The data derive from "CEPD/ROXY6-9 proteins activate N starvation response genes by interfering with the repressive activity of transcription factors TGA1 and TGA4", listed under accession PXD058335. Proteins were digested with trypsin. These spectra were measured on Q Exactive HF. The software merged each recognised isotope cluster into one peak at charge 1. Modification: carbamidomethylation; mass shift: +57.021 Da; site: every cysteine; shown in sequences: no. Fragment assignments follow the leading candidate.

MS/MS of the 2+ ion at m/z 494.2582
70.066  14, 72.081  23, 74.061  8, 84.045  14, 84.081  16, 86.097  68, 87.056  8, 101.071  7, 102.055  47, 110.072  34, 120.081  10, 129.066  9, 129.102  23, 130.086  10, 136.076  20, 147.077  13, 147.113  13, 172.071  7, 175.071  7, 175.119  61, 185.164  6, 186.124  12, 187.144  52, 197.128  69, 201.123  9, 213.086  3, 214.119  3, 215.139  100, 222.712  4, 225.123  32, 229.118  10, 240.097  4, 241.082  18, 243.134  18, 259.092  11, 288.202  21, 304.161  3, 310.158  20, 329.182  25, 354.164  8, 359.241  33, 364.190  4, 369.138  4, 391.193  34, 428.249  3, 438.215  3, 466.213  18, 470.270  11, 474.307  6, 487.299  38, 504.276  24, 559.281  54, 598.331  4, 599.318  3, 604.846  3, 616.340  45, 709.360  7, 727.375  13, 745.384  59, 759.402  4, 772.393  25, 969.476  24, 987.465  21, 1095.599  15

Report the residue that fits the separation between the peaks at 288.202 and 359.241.
The gap equals 71.039 and corresponds to alanine (A), which has a residue mass of 71.037.

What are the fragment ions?
175.119 y1 +R, 288.202 y2 +L, 359.241 y3 +A, 487.299 y4 +Q, 616.340 y5 +E, 745.384 y6 +E, 243.134 b2 +EL, 470.270 y4-NH3, 598.331 y5-H2O, 599.318 y5-NH3, 727.375 y6-H2O, 364.190 y6-H2O++, 225.123 b2-H2O, 354.164 b3-H2O, 102.055 a1, 215.139 a2, 241.082 internal-EE-H2O, 259.092 internal-EE, 84.045 imm E-H2O, 86.097 imm L/I, 101.071 imm Q

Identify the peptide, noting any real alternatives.
ELEEQALR
Estimated confidence: 0.99